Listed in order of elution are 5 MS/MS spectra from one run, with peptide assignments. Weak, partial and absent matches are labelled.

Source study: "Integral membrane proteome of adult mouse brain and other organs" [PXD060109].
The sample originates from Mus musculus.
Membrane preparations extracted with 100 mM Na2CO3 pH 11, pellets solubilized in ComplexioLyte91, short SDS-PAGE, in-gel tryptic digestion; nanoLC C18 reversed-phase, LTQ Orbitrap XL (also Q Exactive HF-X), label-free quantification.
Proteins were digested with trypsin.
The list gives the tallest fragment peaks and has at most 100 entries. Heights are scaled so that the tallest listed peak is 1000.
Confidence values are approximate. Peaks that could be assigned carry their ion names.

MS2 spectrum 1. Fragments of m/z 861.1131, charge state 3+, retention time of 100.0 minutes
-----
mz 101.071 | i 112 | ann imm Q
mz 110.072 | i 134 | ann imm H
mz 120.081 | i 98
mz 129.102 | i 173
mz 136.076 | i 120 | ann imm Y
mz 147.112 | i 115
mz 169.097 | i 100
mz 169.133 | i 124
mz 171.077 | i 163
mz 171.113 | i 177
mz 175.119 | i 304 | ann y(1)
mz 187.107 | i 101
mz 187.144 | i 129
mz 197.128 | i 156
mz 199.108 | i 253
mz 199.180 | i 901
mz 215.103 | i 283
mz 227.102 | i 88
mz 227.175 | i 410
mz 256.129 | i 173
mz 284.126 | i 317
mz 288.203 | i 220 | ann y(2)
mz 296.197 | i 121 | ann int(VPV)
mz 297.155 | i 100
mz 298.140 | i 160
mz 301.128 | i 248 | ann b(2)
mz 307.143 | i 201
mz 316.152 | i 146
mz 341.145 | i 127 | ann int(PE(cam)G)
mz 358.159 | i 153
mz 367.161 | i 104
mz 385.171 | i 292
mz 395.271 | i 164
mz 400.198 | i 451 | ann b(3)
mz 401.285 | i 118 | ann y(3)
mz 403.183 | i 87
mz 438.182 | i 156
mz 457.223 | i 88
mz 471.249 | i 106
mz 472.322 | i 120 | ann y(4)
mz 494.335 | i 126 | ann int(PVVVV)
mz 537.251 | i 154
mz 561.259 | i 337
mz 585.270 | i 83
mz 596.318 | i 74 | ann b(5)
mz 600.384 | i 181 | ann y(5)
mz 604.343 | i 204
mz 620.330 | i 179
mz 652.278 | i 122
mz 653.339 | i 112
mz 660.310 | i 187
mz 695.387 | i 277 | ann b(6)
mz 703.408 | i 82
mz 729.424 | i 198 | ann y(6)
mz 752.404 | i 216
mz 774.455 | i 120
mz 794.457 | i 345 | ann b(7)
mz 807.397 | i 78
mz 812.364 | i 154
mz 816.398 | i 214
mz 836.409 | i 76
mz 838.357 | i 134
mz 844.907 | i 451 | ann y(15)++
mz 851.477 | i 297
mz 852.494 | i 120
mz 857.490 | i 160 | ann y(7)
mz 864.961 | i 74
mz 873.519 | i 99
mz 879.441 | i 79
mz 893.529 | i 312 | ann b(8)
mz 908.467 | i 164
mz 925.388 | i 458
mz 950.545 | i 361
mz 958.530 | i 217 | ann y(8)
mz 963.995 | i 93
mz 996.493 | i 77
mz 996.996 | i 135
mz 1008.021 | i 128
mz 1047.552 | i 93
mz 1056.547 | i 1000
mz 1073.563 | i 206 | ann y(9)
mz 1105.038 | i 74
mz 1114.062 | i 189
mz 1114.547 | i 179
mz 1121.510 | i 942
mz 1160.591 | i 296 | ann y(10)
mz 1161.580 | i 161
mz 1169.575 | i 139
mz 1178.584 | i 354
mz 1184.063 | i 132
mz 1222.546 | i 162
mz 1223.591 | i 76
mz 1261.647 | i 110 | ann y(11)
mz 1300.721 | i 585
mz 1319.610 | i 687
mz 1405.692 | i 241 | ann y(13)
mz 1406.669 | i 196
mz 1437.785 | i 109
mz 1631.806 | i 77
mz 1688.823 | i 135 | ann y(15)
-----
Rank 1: YHVPVVVVPE(cam)GSTSDTQEQAILR
Chance of being right: 45%

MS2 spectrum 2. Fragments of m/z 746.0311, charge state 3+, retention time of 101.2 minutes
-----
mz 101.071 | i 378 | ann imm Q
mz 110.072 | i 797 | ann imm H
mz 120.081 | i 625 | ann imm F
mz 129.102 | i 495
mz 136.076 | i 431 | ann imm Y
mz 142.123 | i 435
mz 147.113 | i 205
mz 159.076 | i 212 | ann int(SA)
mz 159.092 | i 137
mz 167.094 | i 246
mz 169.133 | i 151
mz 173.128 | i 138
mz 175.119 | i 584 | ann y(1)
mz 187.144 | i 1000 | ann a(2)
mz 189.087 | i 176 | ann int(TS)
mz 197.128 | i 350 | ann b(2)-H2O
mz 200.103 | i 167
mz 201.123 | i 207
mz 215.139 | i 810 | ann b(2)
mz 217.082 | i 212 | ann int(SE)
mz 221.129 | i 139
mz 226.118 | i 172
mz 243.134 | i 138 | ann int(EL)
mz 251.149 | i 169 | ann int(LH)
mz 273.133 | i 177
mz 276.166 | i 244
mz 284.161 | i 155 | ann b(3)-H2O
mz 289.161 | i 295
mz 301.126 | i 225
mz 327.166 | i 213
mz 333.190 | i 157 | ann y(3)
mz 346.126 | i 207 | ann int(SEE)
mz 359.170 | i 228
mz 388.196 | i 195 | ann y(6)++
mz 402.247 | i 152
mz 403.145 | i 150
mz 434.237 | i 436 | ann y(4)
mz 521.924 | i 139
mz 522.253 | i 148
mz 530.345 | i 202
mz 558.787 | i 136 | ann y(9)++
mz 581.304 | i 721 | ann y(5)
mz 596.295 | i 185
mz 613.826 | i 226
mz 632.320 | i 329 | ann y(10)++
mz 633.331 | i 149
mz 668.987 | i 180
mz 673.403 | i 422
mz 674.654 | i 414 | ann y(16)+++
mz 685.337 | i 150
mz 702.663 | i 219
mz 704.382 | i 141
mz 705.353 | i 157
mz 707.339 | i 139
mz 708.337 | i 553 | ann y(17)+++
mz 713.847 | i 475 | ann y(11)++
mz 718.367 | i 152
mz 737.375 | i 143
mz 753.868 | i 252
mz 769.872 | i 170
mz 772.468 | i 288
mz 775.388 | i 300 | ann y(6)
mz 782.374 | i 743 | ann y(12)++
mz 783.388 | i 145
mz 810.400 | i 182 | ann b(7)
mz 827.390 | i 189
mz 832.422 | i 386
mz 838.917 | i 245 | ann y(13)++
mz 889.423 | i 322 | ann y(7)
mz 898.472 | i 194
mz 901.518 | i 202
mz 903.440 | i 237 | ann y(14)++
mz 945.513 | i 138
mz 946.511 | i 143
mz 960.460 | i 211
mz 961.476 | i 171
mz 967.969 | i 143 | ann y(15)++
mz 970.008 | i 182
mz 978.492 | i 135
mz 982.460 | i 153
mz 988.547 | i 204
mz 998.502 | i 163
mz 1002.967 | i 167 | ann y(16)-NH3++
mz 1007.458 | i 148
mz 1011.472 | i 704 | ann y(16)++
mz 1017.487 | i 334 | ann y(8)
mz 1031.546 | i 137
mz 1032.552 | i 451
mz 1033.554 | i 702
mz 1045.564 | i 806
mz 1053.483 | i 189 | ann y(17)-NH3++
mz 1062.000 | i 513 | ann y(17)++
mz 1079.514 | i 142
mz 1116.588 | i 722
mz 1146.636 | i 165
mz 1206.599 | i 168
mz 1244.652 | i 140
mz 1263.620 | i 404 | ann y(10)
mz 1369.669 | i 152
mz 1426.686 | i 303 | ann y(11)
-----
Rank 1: ITSEELHYFVQNH(cam)FTSAR
Chance of being right: 90%

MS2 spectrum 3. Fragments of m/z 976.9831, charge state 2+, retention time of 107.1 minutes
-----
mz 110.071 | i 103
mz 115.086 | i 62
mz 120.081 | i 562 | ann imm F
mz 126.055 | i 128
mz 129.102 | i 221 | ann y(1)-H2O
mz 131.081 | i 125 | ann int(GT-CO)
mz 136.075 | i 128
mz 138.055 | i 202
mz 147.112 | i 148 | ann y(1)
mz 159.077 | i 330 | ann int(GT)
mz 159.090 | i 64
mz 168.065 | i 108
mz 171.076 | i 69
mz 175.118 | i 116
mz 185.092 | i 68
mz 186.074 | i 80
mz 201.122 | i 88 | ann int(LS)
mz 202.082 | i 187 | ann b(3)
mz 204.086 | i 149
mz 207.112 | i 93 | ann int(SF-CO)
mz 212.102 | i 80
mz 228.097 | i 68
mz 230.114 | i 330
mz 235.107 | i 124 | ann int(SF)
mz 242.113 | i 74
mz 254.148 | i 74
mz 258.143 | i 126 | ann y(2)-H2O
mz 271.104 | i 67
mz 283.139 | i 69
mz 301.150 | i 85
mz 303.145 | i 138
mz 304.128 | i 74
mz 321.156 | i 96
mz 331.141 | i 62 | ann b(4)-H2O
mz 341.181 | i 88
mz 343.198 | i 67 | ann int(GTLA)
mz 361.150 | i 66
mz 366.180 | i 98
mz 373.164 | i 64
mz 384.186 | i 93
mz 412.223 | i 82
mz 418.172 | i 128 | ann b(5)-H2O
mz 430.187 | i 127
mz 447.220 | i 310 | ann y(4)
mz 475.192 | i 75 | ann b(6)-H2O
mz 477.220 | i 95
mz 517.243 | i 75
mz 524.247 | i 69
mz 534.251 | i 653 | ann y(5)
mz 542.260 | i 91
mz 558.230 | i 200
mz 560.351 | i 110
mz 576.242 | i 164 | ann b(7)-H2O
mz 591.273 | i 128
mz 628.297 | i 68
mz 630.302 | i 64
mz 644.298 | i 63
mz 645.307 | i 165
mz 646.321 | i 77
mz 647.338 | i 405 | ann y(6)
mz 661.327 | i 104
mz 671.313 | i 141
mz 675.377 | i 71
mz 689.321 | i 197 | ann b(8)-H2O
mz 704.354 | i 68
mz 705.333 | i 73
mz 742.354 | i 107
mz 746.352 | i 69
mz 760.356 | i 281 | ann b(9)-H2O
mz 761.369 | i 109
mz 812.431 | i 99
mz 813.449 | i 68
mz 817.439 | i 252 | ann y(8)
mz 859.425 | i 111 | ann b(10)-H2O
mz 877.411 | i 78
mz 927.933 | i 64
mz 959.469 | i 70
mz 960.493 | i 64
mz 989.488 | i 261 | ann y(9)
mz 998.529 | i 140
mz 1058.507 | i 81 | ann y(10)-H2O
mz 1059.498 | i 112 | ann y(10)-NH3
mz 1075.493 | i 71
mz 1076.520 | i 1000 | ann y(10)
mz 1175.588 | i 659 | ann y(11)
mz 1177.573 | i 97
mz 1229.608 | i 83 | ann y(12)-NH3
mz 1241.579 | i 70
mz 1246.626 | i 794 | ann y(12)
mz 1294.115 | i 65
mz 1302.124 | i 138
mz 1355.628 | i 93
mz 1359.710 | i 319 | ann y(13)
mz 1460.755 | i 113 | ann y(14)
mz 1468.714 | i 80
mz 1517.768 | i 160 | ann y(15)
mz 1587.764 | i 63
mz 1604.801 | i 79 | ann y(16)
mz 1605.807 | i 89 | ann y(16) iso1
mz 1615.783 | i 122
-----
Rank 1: GGSFSGTLAVSD(cam)GLLSGNEK
Chance of being right: 75%

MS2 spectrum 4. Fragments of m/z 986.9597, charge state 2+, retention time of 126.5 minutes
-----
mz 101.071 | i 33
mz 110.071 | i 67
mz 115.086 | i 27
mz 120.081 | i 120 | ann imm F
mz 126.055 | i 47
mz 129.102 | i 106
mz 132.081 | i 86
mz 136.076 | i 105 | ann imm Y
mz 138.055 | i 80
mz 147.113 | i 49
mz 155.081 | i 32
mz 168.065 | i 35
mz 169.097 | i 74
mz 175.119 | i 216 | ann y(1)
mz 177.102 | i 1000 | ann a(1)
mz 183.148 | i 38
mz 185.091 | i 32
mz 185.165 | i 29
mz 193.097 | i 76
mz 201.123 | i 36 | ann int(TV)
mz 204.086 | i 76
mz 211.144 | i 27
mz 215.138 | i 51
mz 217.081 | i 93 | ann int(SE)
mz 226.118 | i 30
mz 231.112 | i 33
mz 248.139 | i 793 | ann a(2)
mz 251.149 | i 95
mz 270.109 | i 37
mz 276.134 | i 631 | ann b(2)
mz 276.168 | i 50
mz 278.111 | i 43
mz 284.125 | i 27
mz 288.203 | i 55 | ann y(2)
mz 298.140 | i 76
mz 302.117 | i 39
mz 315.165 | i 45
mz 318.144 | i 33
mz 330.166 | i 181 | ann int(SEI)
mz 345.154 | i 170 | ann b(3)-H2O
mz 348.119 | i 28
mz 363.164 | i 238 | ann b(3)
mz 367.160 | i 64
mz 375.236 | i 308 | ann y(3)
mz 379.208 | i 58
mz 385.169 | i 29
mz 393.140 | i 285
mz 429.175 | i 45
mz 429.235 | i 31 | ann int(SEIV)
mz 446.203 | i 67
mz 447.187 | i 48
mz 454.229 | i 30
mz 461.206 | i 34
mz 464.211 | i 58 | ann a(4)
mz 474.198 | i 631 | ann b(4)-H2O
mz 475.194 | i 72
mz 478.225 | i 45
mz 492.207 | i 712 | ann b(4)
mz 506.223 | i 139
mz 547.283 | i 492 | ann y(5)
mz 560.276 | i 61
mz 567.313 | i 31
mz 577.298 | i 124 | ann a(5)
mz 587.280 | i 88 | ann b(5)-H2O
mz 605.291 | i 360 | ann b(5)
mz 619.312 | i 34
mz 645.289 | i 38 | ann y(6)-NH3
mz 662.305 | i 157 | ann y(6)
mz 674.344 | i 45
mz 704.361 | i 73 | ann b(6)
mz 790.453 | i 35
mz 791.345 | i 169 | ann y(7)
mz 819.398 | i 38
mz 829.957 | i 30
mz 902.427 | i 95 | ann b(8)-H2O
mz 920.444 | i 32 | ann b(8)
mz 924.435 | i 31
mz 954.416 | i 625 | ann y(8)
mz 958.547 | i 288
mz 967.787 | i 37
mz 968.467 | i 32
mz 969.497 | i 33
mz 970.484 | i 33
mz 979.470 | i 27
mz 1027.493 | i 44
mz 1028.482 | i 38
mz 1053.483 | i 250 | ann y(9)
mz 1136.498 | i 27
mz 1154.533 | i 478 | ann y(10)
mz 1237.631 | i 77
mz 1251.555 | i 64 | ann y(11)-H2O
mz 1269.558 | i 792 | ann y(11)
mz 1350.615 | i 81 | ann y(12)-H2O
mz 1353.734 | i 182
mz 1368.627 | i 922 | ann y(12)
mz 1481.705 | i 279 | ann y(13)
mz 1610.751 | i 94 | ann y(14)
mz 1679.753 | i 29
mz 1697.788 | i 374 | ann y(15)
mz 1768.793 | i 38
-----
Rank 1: (cam)-FASEIVDTVYEDGDSIR
Chance of being right: 70%

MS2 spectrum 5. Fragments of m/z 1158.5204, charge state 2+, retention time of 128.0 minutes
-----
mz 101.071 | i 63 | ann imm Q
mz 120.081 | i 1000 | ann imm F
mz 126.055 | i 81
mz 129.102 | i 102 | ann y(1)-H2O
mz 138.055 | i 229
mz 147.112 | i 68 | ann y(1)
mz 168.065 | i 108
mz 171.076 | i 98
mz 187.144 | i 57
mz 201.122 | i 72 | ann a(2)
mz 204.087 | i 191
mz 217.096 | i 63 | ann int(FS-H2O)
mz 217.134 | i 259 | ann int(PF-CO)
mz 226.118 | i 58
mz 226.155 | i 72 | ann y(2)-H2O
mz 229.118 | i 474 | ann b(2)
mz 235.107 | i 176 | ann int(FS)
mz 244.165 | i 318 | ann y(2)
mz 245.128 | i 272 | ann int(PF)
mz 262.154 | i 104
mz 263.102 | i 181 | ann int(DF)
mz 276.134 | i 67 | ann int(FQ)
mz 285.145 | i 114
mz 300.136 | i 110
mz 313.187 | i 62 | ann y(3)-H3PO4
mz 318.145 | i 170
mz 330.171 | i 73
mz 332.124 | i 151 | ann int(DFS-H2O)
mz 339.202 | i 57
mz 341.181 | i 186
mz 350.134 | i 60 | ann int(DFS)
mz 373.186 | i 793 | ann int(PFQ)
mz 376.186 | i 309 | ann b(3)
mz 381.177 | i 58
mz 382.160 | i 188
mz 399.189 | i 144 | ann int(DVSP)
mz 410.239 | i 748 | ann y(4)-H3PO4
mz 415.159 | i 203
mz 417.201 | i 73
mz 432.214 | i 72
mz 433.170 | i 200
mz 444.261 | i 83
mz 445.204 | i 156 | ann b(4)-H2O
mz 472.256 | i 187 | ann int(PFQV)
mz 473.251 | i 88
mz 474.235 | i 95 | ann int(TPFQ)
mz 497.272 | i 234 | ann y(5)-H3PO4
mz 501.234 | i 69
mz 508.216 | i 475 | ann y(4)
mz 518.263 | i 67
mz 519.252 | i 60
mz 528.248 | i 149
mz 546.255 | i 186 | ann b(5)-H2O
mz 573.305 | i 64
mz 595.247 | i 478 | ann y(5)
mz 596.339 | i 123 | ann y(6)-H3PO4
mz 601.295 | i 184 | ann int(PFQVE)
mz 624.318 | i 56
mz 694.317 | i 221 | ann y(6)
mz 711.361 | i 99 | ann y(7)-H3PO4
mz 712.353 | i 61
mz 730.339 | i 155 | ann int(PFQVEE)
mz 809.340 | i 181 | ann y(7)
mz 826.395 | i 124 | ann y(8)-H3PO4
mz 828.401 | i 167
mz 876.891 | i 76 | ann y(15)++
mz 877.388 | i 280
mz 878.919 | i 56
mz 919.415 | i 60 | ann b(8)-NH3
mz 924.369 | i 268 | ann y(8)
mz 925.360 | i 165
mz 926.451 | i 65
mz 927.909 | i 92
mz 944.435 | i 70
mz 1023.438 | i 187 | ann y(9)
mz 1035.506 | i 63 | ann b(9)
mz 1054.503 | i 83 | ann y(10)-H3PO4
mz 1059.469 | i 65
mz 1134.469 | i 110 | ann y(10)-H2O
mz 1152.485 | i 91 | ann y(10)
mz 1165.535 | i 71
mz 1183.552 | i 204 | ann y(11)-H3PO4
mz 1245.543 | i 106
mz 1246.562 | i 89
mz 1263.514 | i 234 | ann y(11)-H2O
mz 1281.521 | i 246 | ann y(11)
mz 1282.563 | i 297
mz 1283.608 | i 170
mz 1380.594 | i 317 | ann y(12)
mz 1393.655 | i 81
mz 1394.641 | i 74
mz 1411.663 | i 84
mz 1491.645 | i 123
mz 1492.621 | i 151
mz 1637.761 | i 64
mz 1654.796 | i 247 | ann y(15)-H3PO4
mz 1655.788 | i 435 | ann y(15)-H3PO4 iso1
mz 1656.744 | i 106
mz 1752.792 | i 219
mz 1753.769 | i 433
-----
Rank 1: IDFSTPFQVEEVDDVSPS(ph)PK
Chance of being right: 99%